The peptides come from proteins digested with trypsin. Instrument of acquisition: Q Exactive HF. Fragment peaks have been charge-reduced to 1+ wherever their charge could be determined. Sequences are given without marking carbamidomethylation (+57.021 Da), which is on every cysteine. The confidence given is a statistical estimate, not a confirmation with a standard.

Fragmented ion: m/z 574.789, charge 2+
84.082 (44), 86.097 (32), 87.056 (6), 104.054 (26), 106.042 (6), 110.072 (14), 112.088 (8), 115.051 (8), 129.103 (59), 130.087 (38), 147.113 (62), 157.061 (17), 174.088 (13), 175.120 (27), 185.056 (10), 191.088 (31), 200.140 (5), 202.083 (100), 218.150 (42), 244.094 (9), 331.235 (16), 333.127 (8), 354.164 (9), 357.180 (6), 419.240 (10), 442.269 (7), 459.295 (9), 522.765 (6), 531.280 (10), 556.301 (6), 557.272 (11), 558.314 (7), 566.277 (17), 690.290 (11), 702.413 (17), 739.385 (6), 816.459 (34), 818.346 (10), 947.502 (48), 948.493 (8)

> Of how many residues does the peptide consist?
Its length is 10 residues.

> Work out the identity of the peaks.
147.11 -> y1 +K; 218.15 -> y2 +A; 331.24 -> y3 +L; 459.30 -> y4 +Q; 702.41 -> y6 +KD; 816.46 -> y7 +N; 947.50 -> y8 +M; 531.28 -> y9++ +N; 202.08 -> b2 +SN; 333.13 -> b3 +M; 690.29 -> b6 +NKD; 818.35 -> b7 +Q; 129.10 -> y1-H2O; 130.09 -> y1-NH3; 200.14 -> y2-H2O; 442.27 -> y4-NH3; 522.77 -> y9-NH3++; 185.06 -> b2-NH3; 174.09 -> a2; 566.28 -> precursor-NH3++; 244.09 -> int DQ; 357.18 -> int DQL; 84.08 -> imm. K-NH3; 86.10 -> imm. L/I; 87.06 -> imm. N; 104.05 -> imm. M

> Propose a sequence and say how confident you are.
SNMNKDQLAK (0.99)

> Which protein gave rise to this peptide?
Plasmid stabilization protein (SRIMR7_08170, A0ABY3YWW3), residues 97 to 106.

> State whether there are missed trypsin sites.
Yes, 1: after K5.

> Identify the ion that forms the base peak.
What appears at m/z 202.083 is b2, namely the first 2 residues (SN), charge 1+.